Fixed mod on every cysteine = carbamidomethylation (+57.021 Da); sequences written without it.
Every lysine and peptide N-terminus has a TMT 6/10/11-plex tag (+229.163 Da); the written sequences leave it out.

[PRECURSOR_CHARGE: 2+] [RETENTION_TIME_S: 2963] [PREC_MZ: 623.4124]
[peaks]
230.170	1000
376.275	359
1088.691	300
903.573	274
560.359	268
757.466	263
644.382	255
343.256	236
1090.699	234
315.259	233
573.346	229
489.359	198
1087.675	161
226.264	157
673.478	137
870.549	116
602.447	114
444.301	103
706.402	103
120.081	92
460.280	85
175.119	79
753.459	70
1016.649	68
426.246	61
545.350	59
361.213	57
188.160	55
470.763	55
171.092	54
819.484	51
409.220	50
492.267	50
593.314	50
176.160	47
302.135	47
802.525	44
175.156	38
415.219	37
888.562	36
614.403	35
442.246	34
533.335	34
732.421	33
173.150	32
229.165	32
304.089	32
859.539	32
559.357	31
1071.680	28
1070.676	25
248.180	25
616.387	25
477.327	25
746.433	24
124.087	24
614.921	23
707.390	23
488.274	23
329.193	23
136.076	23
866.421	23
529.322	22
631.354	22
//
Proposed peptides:
1) ITEALIK | 0.85
2) ITEALLK | 0.10
These differ only by I and L, which have the same mass.
Modifications: only the fixed ones; Elemental formula: C52[13C]8H106N10[15N]2O15; Error: -0.6 ppm; Intensity explained: 57%; Bond coverage: 6 of 6; Precursor neutral mass: 1244.810 Da; Order not shown by the fragments: none
Ion assignments for the first candidate: 230.17 whole tag, 302.14 TEA internal, 315.26 a(1), 343.26 b(1), 376.28 y(1), 415.22 TEAL internal, 444.30 b(2), 489.36 y(2), 545.35 a(3), 573.35 b(3), 602.45 y(3), 614.40 precursor-H2O^2, 616.39 a(4), 644.38 b(4), 673.48 y(4), 757.47 b(5), 802.53 y(5), 870.55 b(6), 903.57 y(6)

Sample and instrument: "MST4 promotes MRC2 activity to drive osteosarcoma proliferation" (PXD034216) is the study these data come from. The sample under study is from Homo sapiens. Experimental condition: strain: SaOS-2; material: osteosarcoma cells; tmt mix: MST4 overexpression and empty vector control, three replicates each. Cleaved with trypsin. For these measurements the instrument was Orbitrap Fusion and fragmentation was done by HCD.